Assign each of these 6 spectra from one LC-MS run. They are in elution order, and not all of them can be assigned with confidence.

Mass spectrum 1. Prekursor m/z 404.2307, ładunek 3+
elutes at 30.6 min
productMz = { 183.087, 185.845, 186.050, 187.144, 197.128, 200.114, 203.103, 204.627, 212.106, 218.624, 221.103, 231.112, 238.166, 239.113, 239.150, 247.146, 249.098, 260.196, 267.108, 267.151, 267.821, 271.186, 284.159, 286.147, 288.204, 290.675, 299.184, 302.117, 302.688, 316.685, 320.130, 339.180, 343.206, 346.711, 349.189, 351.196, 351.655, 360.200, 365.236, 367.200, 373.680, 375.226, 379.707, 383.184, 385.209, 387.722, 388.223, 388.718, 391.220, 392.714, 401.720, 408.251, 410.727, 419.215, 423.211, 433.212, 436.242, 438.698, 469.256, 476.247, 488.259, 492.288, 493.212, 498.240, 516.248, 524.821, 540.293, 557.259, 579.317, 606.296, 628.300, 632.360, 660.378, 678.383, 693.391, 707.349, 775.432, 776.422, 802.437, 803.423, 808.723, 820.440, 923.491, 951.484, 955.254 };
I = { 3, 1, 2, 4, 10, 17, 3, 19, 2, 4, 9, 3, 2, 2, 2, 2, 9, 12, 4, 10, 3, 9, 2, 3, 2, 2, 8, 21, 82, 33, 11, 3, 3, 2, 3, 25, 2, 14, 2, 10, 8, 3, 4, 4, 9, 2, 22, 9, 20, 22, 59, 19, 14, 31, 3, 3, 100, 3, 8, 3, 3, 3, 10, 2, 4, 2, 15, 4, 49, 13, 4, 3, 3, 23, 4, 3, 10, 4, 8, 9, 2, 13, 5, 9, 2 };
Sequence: (carb)-RVHPVSTMIK
Estimated probability: 0.99
Chemical formula: C52H91N17O14S | Explained intensity: 63% | Observed mass: 1209.670 Da
Labelled peaks:
260.196: y2
492.288: y4
579.317: y5
678.383: y6
775.432: y7
388.223: y7++
200.114: b1
299.184: b2
436.242: b3
218.624: b3++
267.151: b4++
632.360: b5
316.685: b5++
360.200: b6++
820.440: b7
410.727: b7++
951.484: b8
476.247: b8++
660.378: y6-H2O
379.707: y7-NH3++
419.215: b3-NH3
351.196: b6-H2O++
802.437: b7-H2O
803.423: b7-NH3
401.720: b7-H2O++
271.186: a2
408.251: a3
923.491: a8
197.128: int PV
284.159: int PVS
302.117: int STM-H2O
320.130: int STM
385.209: int PVST
433.212: int STMI
516.248: int PVSTM

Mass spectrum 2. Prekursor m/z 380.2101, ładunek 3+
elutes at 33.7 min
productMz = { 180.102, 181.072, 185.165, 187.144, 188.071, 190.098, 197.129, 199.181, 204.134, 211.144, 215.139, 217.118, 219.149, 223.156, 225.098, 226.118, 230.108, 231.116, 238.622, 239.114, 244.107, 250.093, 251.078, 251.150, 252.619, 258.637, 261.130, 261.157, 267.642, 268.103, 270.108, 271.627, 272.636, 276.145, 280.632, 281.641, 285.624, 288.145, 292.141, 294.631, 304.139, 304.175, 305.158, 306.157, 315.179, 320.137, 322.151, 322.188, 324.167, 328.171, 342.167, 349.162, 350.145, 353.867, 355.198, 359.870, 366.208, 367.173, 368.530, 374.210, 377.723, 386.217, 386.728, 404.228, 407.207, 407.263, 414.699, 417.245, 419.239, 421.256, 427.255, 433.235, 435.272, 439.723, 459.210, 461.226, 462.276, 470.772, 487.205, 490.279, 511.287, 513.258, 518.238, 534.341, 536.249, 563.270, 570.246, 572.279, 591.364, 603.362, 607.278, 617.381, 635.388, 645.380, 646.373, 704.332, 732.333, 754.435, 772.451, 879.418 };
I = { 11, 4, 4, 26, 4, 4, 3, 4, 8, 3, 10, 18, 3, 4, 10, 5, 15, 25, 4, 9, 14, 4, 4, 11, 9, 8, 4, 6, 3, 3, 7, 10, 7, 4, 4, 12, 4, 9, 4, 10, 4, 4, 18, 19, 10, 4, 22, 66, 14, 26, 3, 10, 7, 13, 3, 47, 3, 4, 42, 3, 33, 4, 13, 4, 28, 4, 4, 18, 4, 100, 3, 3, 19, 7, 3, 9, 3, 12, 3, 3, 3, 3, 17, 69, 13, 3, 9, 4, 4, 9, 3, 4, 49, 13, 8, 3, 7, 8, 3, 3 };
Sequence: (carb)-HSVHTLVFR
Estimated probability: 0.99
Chemical formula: C51H79N17O13 | Explained intensity: 39% | Observed mass: 1137.608 Da
Labelled peaks:
322.188: y2
421.256: y3
534.341: y4
635.388: y5
772.451: y6
386.728: y6++
181.072: b1
268.103: b2
367.173: b3
252.619: b4++
304.175: y2-H2O
305.158: y2-NH3
404.228: y3-NH3
617.381: y5-H2O
754.435: y6-H2O
377.723: y6-H2O++
427.255: y7-H2O++
470.772: y8-H2O++
250.093: b2-H2O
349.162: b3-H2O
306.157: int SVH-H2O
324.167: int SVH

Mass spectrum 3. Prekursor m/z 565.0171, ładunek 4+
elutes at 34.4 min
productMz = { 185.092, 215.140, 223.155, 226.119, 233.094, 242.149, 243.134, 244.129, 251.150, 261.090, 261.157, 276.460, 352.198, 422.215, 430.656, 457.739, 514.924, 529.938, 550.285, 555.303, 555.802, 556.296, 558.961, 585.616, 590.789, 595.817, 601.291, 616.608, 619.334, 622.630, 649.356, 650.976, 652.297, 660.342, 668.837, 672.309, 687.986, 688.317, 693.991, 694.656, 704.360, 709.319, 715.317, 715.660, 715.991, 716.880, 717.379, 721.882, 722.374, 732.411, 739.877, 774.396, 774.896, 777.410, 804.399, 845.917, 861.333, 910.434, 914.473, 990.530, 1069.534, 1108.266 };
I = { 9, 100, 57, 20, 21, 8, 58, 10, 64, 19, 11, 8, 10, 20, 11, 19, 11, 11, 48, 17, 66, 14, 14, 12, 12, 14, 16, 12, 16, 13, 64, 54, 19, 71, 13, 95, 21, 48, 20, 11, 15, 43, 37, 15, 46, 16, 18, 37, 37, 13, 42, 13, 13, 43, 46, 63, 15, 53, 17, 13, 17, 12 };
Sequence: LEMEM(ox)EAARHEHQVMLMR
Estimated probability: 0.60
Other contenders: LEM(ox)EMEAARHEHQVMLMR (0.40)
Observed mass: 2256.039 Da
Labelled peaks (best match):
550.285: y4
649.356: y5
777.410: y6
914.473: y7
457.739: y7++
590.789: y9++
668.837: y10++
704.360: y11++
739.877: y12++
804.399: y13++
585.616: y14+++
672.309: y16+++
715.317: y17+++
243.134: b2
215.140: a2

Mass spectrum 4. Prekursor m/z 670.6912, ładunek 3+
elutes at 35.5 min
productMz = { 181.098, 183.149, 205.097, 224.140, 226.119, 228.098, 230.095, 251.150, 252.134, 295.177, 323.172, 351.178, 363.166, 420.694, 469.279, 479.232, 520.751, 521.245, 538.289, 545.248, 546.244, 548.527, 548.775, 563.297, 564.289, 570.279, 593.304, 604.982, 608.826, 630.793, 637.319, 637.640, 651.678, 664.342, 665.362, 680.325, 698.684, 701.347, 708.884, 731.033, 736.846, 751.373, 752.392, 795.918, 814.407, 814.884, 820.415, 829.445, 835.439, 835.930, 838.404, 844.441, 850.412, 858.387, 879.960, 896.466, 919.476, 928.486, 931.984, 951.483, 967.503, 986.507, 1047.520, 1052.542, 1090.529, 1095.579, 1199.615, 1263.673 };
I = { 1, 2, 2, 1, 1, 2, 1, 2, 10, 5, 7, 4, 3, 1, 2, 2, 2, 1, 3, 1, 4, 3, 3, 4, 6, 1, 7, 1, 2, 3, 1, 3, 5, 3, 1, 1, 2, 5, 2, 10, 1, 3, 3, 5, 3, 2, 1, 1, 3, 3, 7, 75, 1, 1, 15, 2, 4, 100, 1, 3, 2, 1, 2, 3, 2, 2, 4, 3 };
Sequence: GPPAPSSSLPIRQEPSSFR
Estimated probability: 0.99
Chemical formula: C88H140N26O28 | Explained intensity: 68% | Observed mass: 2009.052 Da
Labelled peaks:
593.304: y5
850.412: y7
608.826: y10++
665.362: y11++
708.884: y12++
752.392: y13++
795.918: y14++
844.441: y15++
879.960: y16++
928.486: y17++
651.678: y18+++
252.134: b3
323.172: b4
1199.615: y10-NH3
835.439: y15-H2O++
919.476: y17-H2O++
835.930: b17-H2O++
224.140: a3
295.177: a4

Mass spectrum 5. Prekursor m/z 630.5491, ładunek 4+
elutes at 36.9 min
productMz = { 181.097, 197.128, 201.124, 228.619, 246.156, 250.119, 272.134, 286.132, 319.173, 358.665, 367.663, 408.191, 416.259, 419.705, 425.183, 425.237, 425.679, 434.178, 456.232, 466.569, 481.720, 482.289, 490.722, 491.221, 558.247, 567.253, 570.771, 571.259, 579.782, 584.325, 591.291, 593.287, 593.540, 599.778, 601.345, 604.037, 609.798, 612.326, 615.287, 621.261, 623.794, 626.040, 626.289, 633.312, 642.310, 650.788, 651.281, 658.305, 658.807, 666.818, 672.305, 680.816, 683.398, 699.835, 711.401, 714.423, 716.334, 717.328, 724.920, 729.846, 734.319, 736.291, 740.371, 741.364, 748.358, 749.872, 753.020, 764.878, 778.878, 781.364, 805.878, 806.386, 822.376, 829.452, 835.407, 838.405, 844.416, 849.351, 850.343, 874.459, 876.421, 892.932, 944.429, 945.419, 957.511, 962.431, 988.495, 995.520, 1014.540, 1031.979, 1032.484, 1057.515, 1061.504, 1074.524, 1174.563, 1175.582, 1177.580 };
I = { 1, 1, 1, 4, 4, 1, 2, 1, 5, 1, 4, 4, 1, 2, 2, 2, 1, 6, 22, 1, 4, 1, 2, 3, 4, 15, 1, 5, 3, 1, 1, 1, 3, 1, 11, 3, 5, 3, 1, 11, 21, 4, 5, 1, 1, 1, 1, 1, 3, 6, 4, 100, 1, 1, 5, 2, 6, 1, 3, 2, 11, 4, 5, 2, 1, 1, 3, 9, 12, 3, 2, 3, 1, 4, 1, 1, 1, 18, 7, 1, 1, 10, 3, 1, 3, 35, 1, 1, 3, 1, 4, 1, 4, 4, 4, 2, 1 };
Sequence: RDSFDDRGPSLNPVLDYDHGSR via the M+1 peak
Estimated probability: 0.90
Chemical formula: C106H160N34O38 | Explained intensity: 68% | Observed mass: 2518.167 Da (M+1 peak)
Labelled peaks:
319.173: y3
456.232: y4
228.619: y4++
571.259: y5
286.132: y5++
734.319: y6
367.663: y6++
849.351: y7
425.183: y7++
962.431: y8
481.720: y8++
1061.504: y9
579.782: y10++
633.312: y17+++
272.134: b2
621.261: b5
736.291: b6
567.253: b10++
623.794: b11++
680.816: b12++
778.878: b14++
892.932: b16++
1031.979: b18++
753.020: b20+++
944.429: y8-H2O
945.419: y8-NH3
570.771: y10-H2O++
558.247: b10-H2O++
615.287: b11-NH3++
672.305: b12-NH3++
626.040: p-NH3++++
197.128: int PV
201.124: int SL
425.237: int PVLD
626.289: p-NH3++++ 13C
1032.484: b18++ 13C
Probably co-isolated: VRPC(cam)VVYGGADIGQQIR (3+, m/z 630.00): y3 416.259, y5 601.345, b5 612.326, b6 711.401, y6 714.423, y7 829.452, b7 874.459, y9 957.511, y10 1014.540, b11 1174.563

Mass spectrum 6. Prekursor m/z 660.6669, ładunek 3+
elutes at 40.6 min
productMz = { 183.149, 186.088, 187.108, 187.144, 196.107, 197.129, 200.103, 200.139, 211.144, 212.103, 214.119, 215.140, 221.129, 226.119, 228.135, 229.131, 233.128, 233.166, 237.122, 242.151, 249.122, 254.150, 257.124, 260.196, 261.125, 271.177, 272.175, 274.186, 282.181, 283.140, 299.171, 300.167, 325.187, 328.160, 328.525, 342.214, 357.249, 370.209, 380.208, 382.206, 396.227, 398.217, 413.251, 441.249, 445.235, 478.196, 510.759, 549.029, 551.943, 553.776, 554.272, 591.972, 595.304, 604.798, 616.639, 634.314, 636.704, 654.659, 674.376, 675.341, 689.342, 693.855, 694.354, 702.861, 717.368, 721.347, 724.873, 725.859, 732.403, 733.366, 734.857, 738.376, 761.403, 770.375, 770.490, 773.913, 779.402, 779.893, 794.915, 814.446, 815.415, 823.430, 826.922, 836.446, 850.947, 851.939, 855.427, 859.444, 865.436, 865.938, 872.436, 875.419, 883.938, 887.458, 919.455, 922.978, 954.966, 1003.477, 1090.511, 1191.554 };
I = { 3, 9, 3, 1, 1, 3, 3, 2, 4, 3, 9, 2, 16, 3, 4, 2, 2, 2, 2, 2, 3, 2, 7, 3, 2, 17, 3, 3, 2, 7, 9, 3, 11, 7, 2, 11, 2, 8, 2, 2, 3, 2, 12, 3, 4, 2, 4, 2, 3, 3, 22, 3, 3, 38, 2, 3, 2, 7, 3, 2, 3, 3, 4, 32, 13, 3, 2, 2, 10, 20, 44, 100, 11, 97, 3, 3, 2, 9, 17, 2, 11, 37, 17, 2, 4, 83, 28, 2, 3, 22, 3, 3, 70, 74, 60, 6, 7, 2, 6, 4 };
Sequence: AAAGGLAM(ox)LTSMRPTLC(cam)SR
Estimated probability: 0.99
Chemical formula: C80H142N26O26S3 | Explained intensity: 77% | Observed mass: 1978.979 Da
Labelled peaks:
733.366: y6
445.235: y7++
510.759: y8++
554.272: y9++
604.798: y10++
734.857: y12++
770.375: y13++
826.922: y14++
855.427: y15++
883.938: y16++
919.455: y17++
954.966: y18++
214.119: b3
328.160: b5
441.249: b6
872.436: y7-NH3
1003.477: y8-NH3
1090.511: y9-NH3
1191.554: y10-NH3
702.861: y12-CH4SO++
725.859: y12-H2O++
738.376: y13-CH4SO++
794.915: y14-CH4SO++
823.430: y15-CH4SO++
851.939: y16-CH4SO++
875.419: y16-NH3++
887.458: y17-CH4SO++
922.978: y18-CH4SO++
196.107: b3-H2O
300.167: a5
413.251: a6
654.659: p-H2O+++
186.088: int AGG
187.144: int LT-CO
197.129: int LT-H2O
200.103: int AAG
215.140: int LT
228.135: int GGL
242.151: int GLA
257.124: int AAGG
261.125: int M(ox)L
299.171: int AGGL

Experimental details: Source organism: Homo sapiens. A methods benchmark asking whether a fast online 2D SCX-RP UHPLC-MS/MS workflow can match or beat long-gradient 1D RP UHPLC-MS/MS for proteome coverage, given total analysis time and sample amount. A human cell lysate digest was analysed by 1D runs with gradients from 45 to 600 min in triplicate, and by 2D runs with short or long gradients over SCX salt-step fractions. Conditions of this sample: run type: fraction series; material: cell lysate tryptic digest; method: 2D SCX-RP UHPLC-MS/MS, short gradients; fraction: SCX 100 mM salt step. The digest was prepared with trypsin. Acquired with HCD fragmentation.